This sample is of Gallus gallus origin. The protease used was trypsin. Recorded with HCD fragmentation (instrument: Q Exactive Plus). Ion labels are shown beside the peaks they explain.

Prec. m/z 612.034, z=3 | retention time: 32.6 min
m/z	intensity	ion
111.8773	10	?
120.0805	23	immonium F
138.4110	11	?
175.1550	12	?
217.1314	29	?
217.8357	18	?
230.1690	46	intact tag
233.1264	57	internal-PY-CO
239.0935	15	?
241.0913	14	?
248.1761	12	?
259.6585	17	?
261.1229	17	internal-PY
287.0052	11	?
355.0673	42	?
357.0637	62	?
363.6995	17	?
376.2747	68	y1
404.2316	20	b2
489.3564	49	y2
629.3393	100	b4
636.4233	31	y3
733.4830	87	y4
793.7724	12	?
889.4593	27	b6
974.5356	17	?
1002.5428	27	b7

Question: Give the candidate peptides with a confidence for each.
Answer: [TMT6plex]-SSPQPYLVPFLK[TMT6plex] (confidence 99%)

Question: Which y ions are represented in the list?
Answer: y1, y2, y3 and y4.

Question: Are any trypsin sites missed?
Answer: Zero missed sites.

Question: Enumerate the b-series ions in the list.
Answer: b2, b4, b6 and b7.